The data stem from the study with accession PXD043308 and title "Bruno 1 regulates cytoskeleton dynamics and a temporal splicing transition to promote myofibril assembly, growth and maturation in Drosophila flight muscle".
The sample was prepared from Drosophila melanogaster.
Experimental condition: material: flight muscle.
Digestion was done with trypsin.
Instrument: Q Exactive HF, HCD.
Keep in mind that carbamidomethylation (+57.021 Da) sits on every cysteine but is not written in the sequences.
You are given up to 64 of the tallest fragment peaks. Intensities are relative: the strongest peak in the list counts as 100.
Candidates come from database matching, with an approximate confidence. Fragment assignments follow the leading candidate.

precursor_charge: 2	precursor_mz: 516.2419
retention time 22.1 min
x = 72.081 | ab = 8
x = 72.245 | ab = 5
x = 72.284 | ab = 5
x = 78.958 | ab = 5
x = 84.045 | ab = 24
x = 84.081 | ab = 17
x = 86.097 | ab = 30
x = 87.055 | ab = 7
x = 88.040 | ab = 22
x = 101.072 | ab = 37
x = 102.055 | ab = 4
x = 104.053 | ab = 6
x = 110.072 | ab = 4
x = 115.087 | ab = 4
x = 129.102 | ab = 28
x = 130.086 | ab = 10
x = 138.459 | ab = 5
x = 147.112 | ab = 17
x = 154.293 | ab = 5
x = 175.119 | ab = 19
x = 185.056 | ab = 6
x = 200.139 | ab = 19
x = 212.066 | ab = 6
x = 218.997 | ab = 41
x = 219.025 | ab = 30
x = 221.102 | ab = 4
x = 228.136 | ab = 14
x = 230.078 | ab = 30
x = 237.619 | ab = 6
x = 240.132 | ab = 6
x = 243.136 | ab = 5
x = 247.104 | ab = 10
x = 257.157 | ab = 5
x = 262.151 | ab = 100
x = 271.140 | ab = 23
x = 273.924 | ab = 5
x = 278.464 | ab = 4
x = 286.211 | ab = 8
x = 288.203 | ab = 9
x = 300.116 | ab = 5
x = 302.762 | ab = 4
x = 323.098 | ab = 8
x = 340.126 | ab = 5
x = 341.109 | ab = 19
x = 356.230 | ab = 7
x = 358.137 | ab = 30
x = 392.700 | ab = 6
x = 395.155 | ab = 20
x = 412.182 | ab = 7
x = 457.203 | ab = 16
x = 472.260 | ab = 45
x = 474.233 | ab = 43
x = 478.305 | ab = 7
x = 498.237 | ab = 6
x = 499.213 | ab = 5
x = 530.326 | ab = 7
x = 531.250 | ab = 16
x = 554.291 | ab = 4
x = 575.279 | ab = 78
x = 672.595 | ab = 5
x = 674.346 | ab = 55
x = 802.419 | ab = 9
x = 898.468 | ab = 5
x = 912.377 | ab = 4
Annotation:
- 72.081: immonium V
- 84.045: immonium Q-17
- 87.055: immonium N
- 88.040: a1
- 101.072: immonium Q
- 175.119: y1
- 200.139: internal-QV-28
- 212.066: b2-18
- 228.136: internal-QV
- 230.078: b2
- 237.619: y4(2+)
- 262.151: y2
- 340.126: b3-18
- 341.109: b3-17
- 358.137: b3
- 392.700: y7-18(2+)
- 457.203: b4
- 474.233: y4
- 575.279: y5
- 674.346: y6
First choice: DNQVTPDSR
Probability correct: 99%
PTMs: none | Elemental formula: C40H66N14O18 | Calculated monoisotopic mass: 1030.4680 Da | Precursor mass error: +1.3 ppm | Intensity explained: 54%